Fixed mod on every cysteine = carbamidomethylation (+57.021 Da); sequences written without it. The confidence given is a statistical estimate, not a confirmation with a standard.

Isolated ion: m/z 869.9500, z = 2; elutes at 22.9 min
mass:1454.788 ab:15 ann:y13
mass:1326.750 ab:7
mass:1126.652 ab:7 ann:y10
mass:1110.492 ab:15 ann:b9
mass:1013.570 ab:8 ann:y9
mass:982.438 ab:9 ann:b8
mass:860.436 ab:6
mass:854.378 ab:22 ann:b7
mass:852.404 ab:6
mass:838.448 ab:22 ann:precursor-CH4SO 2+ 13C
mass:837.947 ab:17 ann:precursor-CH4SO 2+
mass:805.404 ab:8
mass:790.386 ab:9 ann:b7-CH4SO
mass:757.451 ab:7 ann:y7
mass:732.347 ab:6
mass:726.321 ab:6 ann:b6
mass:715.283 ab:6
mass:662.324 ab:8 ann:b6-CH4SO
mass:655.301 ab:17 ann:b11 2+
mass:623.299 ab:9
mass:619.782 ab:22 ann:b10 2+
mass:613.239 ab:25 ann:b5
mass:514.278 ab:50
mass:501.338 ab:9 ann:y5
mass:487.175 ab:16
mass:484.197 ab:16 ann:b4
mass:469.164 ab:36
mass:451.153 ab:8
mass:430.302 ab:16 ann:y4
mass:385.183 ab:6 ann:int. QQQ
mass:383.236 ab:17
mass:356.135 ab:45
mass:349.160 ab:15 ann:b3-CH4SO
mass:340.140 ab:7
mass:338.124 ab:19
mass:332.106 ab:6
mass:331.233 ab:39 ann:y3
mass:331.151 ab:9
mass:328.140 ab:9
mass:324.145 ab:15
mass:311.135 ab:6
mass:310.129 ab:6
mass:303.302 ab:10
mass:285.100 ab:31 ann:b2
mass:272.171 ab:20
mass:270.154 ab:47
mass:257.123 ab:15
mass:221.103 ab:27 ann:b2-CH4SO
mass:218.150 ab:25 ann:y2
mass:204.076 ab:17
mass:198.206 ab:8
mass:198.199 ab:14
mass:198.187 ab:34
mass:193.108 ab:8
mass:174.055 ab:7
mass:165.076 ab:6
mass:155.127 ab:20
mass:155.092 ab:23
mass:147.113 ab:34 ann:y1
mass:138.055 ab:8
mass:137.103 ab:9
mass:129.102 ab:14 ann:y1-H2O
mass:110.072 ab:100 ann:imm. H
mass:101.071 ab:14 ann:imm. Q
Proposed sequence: HM[Oxidation]QAELQQQQAVLAK
Posterior probability: 99%
Runners-up: none
Mods: oxidation on M2
Formula: C73H123N23O24S
Monoisotopic mass: 1737.8832 Da
Precursor mass error: +1.3 ppm
Share of listed intensity explained: 51%
Stretches of unproven order: H1-M2, Q3-A4

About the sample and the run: Sample: Homo sapiens. Conditions of this sample: strain: HEK293; material: cells; extract: total proteome; method: SILAC labelling; fraction: 13. The peptides result from digestion with trypsin. The method of fragmentation was HCD.